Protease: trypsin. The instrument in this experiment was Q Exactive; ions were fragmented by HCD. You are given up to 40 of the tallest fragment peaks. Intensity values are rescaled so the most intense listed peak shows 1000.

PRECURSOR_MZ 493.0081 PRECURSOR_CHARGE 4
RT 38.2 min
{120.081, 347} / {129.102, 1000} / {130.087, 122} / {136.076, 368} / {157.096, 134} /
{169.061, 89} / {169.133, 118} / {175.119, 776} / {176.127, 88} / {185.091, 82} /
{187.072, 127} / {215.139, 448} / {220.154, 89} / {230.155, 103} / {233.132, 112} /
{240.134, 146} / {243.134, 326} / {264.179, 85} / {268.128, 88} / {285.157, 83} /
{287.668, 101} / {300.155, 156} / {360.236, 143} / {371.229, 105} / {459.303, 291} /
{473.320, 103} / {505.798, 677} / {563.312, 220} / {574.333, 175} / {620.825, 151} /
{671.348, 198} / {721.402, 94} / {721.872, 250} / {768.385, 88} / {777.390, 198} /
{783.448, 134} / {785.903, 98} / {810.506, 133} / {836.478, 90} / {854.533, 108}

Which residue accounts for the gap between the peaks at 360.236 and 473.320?
Taking the difference yields 113.084, in agreement with leucine or isoleucine (L/I), residue mass 113.084.

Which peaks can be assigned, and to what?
{"imm. F": 120.081, "internal GV-28": 129.102, "imm. Y": 136.076, "internal GV": 157.096, "internal EG-18": 169.061, "y1": 175.119, "internal EG": 187.072, "a2": 215.139, "b2": 243.134, "internal GVQ": 285.157, "b3": 300.155, "y3": 360.236, "y4": 473.320, "y8^2+": 505.798, "y9^2+": 563.312, "y10^2+": 620.825, "y11^2+": 671.348, "y12^2+": 721.872, "y13-17^2+": 777.390, "y6": 783.448, "y13^2+": 785.903}

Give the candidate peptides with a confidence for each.
IEGVQTTDDARFYLGKR (99%)